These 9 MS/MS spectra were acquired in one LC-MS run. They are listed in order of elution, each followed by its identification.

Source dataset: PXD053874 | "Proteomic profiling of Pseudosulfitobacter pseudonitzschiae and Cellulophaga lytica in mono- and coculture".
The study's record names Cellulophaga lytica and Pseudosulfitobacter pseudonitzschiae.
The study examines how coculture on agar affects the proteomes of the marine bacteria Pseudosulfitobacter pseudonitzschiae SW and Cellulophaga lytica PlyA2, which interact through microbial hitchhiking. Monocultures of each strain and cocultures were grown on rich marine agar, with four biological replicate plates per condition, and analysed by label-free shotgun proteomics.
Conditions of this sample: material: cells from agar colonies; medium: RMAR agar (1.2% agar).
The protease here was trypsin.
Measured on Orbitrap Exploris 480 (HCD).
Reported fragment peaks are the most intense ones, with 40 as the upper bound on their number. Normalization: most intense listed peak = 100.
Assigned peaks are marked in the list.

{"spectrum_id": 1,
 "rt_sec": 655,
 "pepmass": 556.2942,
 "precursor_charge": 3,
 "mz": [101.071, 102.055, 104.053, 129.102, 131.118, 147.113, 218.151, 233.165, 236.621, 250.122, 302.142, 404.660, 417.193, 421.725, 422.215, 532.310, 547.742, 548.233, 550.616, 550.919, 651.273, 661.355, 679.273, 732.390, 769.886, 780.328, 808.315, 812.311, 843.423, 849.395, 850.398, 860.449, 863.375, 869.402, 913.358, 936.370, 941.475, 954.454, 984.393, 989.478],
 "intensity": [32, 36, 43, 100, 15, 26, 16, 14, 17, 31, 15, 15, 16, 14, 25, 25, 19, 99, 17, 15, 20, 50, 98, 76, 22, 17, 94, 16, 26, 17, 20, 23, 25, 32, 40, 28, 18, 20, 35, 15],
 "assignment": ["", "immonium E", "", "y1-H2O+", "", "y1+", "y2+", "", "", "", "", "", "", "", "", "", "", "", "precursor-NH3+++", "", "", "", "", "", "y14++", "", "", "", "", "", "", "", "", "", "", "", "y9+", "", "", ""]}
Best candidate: KAIEFHPDKNPGDAK [90%]
PTMs: none
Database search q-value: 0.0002
Probable co-eluting peptide: MREMMEQAEEQKK (3+, m/z 556.59): b3+ 417.193, y4+ 532.310, b4+ 548.233, y5+ 661.355, b5+ 679.273, y6+ 732.390, b6+ 808.315, y7+ 860.449, b7+ 936.370

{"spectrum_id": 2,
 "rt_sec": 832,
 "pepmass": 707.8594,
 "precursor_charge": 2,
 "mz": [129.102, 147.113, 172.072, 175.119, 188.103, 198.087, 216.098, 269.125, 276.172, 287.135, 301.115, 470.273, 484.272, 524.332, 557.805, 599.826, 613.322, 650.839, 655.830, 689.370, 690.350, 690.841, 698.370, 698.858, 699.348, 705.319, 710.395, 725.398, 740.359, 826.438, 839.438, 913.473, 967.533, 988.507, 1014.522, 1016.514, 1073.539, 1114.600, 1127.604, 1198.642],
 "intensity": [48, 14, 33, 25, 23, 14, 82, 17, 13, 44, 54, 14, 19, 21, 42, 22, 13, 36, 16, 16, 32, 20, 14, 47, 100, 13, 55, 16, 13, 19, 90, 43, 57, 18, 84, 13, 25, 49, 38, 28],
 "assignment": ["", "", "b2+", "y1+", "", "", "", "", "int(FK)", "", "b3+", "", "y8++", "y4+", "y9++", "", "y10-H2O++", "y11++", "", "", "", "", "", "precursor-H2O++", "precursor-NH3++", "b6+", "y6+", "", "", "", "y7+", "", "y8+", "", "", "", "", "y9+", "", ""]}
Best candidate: NGEFKEGEHVLR [99%]
PTMs: none
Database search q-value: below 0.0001

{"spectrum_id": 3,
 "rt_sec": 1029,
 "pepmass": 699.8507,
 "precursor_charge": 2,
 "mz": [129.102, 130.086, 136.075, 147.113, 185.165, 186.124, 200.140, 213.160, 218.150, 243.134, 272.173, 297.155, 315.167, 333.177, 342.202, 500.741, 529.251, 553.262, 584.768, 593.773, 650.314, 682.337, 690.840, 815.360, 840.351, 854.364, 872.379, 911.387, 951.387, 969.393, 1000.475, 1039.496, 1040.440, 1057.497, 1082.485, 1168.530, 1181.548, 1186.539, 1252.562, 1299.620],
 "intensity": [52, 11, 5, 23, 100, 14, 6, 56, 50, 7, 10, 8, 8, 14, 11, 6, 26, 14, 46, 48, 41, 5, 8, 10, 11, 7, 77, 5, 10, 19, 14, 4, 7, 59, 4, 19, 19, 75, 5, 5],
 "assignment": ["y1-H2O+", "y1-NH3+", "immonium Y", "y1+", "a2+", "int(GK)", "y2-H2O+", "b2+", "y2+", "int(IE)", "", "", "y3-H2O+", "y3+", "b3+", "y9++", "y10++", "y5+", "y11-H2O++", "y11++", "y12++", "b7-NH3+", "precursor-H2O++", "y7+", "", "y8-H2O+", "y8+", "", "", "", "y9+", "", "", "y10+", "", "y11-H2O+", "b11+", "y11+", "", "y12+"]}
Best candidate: VIEGKGDFGYDAK [99%]
PTMs: none
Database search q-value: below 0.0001

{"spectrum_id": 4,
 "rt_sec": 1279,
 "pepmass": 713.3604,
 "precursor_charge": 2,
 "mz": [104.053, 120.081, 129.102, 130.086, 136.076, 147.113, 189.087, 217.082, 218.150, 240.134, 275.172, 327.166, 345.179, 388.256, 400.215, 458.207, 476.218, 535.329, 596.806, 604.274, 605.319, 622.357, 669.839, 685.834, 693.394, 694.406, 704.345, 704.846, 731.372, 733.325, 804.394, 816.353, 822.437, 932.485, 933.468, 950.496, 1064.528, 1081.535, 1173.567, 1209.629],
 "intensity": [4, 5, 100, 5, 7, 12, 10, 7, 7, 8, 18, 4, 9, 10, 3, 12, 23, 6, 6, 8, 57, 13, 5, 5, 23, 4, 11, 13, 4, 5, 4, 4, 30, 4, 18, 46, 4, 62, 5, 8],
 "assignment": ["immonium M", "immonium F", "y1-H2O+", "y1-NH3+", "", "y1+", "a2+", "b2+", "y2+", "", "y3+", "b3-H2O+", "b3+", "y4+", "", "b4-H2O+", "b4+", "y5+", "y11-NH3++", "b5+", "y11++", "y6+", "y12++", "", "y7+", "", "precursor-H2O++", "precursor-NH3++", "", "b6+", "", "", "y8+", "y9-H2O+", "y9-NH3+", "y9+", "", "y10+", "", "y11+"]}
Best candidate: SEKMQEASFLGAK [99%]
PTMs: none
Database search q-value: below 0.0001

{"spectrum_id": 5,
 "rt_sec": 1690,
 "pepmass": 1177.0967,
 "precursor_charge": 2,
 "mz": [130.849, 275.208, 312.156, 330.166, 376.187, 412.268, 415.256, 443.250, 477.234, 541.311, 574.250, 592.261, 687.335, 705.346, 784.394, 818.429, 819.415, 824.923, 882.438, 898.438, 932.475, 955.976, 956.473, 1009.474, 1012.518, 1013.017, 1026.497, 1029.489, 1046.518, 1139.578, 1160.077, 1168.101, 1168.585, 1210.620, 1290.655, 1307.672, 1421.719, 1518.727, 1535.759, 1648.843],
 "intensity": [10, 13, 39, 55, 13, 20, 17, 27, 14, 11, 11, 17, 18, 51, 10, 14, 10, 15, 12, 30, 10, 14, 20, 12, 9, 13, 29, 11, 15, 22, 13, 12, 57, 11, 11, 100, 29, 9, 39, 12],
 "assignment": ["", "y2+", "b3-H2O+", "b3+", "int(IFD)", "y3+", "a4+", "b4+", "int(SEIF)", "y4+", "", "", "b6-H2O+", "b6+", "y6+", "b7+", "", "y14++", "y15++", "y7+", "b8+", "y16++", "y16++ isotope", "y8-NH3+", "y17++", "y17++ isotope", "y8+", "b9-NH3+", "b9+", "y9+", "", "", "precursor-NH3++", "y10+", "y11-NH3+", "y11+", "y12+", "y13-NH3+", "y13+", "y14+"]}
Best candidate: ISEIFDINNPALQNNEEHKK [99%]
PTMs: none
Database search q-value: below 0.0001

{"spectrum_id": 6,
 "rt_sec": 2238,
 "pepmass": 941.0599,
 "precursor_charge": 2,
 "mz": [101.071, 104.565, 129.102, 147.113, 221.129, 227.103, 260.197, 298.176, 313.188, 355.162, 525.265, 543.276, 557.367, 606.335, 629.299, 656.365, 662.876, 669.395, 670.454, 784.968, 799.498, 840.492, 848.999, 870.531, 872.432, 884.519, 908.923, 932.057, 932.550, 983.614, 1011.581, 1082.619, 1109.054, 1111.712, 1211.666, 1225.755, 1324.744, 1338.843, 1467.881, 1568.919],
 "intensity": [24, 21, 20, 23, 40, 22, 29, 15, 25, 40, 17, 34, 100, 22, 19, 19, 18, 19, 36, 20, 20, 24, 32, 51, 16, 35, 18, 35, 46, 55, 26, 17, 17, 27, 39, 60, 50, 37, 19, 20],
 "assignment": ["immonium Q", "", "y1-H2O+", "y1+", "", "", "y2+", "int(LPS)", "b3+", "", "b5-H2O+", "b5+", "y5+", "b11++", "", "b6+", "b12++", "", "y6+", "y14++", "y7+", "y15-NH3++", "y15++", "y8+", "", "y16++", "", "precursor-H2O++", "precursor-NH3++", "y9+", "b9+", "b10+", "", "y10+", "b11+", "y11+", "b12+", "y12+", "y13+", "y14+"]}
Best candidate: IAQTEINKLAELPSLIK [99%]
PTMs: none
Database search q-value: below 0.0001

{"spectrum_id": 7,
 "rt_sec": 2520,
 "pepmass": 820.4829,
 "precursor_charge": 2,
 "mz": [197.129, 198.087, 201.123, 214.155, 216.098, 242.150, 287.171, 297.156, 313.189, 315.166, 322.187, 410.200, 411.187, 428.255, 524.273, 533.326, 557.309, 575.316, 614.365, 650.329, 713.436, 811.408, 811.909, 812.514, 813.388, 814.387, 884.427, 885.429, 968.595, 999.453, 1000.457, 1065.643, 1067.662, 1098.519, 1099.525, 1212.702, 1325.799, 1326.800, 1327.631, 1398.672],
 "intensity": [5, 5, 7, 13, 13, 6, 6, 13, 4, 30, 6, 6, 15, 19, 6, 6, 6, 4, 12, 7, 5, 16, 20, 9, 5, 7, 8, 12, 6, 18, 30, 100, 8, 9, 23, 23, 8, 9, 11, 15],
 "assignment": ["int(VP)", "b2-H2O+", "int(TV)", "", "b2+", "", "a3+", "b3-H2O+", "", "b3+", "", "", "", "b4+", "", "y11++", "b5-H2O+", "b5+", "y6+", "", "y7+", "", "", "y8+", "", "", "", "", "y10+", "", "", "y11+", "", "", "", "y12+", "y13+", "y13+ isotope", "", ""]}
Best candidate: NTVLFPGVVVPITAGR [99%]
PTMs: none
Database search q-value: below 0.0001

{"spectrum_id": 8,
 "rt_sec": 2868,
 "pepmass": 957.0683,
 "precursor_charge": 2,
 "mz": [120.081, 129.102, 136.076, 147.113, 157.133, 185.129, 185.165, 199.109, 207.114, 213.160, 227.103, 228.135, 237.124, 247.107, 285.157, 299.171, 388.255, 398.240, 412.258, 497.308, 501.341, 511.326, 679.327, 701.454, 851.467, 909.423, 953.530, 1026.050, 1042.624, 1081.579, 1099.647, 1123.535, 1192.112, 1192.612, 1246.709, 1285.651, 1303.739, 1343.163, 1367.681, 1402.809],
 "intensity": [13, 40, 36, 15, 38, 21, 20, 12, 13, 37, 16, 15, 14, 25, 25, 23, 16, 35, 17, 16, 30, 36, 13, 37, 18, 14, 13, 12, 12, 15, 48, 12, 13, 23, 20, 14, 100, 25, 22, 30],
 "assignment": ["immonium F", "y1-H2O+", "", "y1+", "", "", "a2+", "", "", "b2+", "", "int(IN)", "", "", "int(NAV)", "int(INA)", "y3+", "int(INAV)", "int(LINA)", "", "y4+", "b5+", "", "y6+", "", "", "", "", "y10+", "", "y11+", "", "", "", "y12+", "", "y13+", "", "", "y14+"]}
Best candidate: VLINAVGFGGNAVSILLQK [99%]
PTMs: none
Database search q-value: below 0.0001

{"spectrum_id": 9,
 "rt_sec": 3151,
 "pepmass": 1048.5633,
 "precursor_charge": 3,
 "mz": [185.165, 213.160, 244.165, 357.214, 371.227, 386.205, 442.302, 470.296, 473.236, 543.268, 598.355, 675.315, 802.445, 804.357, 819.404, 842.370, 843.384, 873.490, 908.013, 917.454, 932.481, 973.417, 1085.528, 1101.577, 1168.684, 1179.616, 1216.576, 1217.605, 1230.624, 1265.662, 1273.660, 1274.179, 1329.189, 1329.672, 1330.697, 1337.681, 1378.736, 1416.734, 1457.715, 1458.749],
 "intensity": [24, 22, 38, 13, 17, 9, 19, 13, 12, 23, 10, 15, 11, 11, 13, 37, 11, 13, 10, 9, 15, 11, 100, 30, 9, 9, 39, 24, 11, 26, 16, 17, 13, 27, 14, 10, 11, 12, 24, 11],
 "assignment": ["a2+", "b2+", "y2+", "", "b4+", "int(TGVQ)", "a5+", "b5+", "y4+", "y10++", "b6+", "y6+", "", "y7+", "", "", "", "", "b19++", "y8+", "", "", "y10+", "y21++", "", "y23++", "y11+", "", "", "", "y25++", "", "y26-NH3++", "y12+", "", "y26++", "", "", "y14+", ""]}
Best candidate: VLTGVQSTGVPHLGNILGAIMPAIEMANDPK [99%]
PTMs: none
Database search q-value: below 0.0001
Probable co-eluting peptide: GSVFLSQLGYIIGQENLMK (2+, m/z 1049.06): y7+ 819.404, y8+ 932.481, y11+ 1265.662, y12+ 1378.736